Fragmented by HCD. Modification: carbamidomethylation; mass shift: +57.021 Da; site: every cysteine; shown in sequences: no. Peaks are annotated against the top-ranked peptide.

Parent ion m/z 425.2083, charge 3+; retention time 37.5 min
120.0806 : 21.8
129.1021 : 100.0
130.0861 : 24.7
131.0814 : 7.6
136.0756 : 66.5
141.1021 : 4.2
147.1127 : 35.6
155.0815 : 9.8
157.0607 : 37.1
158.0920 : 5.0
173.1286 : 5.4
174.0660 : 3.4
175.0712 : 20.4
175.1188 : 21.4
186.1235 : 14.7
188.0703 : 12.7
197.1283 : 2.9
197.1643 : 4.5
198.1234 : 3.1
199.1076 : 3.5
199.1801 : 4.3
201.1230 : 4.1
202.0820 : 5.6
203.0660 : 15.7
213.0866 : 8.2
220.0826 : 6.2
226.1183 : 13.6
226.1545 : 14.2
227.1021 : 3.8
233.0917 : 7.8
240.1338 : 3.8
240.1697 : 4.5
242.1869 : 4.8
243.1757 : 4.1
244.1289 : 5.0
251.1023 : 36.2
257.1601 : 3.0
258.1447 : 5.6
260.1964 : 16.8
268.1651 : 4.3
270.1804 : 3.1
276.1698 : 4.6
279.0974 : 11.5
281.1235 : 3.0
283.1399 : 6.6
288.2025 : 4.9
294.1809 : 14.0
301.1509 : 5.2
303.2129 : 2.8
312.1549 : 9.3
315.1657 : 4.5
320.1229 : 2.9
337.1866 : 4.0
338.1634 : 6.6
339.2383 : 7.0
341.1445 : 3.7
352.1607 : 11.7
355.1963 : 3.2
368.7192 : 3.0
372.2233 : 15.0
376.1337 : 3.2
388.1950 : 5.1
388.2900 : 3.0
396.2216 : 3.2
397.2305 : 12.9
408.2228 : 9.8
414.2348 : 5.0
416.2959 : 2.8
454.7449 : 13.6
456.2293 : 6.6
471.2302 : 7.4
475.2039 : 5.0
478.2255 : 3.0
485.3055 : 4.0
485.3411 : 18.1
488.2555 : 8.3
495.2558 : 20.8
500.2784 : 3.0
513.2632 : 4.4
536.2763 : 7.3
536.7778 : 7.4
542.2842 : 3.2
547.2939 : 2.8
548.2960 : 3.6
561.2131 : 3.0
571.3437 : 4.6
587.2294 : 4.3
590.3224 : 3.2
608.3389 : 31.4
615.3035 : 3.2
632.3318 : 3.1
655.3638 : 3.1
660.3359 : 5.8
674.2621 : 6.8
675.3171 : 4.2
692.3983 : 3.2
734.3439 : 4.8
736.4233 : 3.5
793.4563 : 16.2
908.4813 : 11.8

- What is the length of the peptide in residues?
  11 residues in total.

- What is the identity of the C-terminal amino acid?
  Lysine, written K.

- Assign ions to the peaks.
  147.1127 y1, 294.1809 y2, 408.2228 y3, 495.2558 y4, 608.3389 y5, 368.7192 y6++, 793.4563 y7, 397.2305 y7++, 908.4813 y8, 454.7449 y8++, 536.2763 y9++, 203.0660 b2, 129.1021 y1-H2O, 130.0861 y1-NH3, 276.1698 y2-H2O, 478.2255 y4-NH3, 175.0712 a2, 301.1509 internal DGK, 315.1657 internal LSN, 414.2348 internal DGKL, 120.0806 F immonium, 136.0756 Y immonium, 536.7778 y9++ isotope

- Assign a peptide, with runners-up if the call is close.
  SDYDGKLSNFK - 99%

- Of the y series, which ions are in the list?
  y1, y2, y3, y4, y5, y6, y7, y8 and y9.

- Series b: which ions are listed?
  b2.

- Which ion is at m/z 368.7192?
  m/z 368.7192, ion y6++, the last 6 residues (KLSNFK), charge 2+.

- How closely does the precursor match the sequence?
  Against the calculated m/z of 425.2068, the error is +3.5 ppm.